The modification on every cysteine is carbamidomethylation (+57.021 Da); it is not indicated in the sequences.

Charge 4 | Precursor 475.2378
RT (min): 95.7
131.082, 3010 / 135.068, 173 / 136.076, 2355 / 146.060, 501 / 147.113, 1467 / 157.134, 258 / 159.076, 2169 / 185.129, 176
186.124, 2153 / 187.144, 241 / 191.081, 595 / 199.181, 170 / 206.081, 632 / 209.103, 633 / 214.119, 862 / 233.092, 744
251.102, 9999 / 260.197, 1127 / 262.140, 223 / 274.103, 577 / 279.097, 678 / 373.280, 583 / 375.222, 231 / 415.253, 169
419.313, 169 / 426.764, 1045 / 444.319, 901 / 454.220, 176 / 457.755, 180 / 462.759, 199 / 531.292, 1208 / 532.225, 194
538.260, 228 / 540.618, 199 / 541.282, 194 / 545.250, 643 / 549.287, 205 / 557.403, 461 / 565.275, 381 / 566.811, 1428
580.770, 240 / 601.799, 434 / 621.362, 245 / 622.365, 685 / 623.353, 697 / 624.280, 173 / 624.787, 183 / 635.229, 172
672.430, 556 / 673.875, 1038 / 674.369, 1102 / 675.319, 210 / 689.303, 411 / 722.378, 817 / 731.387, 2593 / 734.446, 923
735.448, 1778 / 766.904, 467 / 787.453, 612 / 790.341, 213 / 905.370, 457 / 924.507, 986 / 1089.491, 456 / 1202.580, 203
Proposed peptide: DYSADTLAHHN[Deamidated]DIALLK 0.99
Formula: C83H128N22O29 | Calculated mass: 1896.9218 Da | Intensity explained: 67% | Cleavages seen: 15 of 16 | Neutral mass: 1896.922 Da
Fragment annotation:
147.11 → y1
260.20 → y2
373.28 → y3
187.14 → y3²⁺
444.32 → y4
557.40 → y5
672.43 → y6
787.45 → y7
924.51 → y8
462.76 → y8²⁺
531.29 → y9²⁺
566.81 → y10²⁺
623.35 → y11²⁺
673.88 → y12²⁺
731.39 → y13²⁺
766.90 → y14²⁺
540.62 → y15³⁺
279.10 → b2
722.38 → y13-H2O²⁺
635.23 → b6-H2O
251.10 → a2
131.08 → internal SA-CO
157.13 → internal LA-CO
159.08 → internal SA
185.13 → internal LA
209.10 → internal AH
274.10 → internal SAD
136.08 → immonium Y

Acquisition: The sample material stems from Homo sapiens. Recorded for this sample: strain: OVCAR433; material: exosomes from cell culture; health: epithelial ovarian cancer; method: Q Exactive LC-MS/MS. Proteins were digested with trypsin. Fragmentation | HCD.